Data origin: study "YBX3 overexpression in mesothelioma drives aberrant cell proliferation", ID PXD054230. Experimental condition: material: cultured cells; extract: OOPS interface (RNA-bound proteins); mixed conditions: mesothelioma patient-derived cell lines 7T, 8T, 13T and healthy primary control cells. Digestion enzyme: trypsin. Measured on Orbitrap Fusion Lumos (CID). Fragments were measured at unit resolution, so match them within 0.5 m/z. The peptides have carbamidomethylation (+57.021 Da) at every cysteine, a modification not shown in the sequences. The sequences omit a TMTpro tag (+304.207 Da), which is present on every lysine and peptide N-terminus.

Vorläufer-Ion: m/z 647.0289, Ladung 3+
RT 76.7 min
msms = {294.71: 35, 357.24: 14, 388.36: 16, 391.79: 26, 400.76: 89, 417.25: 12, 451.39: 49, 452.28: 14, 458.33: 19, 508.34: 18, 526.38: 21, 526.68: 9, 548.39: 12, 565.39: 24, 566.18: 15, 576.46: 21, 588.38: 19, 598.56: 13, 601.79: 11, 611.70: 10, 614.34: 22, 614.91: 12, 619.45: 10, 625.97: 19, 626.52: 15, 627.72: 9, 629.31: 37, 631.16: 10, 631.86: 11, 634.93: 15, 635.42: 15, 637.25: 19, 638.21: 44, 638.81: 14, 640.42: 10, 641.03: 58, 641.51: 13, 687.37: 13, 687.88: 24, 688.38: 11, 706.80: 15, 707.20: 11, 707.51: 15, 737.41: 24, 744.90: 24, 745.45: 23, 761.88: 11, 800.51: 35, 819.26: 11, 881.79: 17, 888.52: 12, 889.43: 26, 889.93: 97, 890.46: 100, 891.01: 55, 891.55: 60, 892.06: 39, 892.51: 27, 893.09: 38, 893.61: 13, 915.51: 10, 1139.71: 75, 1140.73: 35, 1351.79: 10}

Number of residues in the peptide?
It contains 12 residues.

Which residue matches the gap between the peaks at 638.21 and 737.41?
Difference 99.20, in line with valine (V) (residue mass 99.07).

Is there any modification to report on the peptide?
Negative.

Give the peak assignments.
y(1)+ +K 451.39, y(2)+ +H 588.38, y(2)++ 294.71, y(4)+ +PD 800.51, y(4)++ 400.76, y(5)+ +D 915.51, y(5)++ 458.33, y(8)++ +SSL 601.79, b(3)+ +SFV 638.21, b(4)+ +V 737.41, b(8)+ 1139.71, b(10)+ +PD 1351.79, b(11)++ +H 744.90, p-H2O+++ 641.03, y(1)+ 13C 452.28, b(8)+ 13C 1140.73

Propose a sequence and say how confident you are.
* SFVVSSLDPDHK, almost certain

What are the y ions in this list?
y1, y2, y4, y5 and y8.

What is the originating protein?
Tenascin-X (TNXB, P22105), residues 1211 to 1222.